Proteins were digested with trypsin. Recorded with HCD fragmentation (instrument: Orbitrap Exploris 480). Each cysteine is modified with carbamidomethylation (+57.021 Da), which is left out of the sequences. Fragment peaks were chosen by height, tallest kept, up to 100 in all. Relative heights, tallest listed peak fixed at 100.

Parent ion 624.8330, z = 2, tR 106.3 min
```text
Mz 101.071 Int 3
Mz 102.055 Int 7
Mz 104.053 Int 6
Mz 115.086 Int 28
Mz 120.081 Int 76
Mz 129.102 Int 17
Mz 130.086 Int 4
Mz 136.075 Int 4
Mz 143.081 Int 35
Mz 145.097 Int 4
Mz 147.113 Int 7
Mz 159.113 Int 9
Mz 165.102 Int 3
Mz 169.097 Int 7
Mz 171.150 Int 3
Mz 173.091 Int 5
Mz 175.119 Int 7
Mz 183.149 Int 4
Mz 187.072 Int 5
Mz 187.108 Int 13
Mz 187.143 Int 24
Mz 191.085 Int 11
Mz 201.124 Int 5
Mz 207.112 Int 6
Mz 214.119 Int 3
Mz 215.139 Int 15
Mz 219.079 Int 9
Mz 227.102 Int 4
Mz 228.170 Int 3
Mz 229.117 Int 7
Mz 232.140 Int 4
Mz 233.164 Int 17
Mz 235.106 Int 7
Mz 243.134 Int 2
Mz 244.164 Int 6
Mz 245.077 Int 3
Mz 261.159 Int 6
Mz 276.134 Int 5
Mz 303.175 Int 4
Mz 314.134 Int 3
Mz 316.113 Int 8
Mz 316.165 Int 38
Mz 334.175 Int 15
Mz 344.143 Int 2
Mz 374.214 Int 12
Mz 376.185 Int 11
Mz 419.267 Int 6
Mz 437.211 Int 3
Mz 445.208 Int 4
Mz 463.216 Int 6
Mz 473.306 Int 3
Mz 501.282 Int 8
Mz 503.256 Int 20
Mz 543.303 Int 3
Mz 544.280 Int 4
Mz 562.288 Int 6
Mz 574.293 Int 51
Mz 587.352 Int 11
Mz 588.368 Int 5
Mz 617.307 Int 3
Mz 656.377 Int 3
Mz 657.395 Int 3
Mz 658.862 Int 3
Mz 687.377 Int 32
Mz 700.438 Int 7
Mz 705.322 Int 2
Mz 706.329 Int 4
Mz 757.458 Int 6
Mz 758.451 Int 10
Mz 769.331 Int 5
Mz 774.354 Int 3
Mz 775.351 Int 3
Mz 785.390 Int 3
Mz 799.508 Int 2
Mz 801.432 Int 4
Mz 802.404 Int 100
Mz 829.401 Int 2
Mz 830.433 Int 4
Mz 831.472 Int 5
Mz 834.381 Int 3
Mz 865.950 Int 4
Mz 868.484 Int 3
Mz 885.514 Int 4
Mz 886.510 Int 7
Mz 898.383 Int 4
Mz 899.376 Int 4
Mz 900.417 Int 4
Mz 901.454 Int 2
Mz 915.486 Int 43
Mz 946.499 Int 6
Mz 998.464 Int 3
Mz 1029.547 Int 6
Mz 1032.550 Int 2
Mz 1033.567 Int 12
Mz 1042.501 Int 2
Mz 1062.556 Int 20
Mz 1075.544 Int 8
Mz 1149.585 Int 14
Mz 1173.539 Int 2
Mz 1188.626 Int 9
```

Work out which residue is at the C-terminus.
R = arginine.

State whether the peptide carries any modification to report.
No.

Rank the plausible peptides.
VSFIDIAEAAGR
Certainty: secure
Other possibilities: none

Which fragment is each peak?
[(102.06, "imm E"), (120.08, "imm F"), (159.11, "a_2"), (169.10, "b_2-H2O"), (175.12, "y_1"), (187.11, "b_2"), (201.12, "int. ID-CO"), (207.11, "int. SF-CO"), (229.12, "int. ID"), (232.14, "y_2"), (233.16, "int. FI-CO"), (235.11, "int. SF"), (261.16, "int. FI"), (303.18, "y_3"), (316.17, "b_3-H2O"), (334.18, "b_3"), (374.21, "y_4"), (376.19, "int. FID"), (463.22, "int. SFID"), (503.26, "y_5"), (544.28, "b_5-H2O"), (562.29, "b_5"), (574.29, "y_6"), (687.38, "y_7"), (802.40, "y_8"), (915.49, "y_9"), (1062.56, "y_10"), (1149.59, "y_11")]
Apparently also in the isolation window: AAADEVKLEDMLNGIGVK, 3+, precursor 625.00. Ions: b_2 143.08, y_1 147.11, b_3 214.12, y_5 473.31, y_6 587.35, y_7 700.44, y_8 831.47, y_9 946.50, b_10 1042.50, y_10 1075.54, b_11 1173.54, y_11 1188.63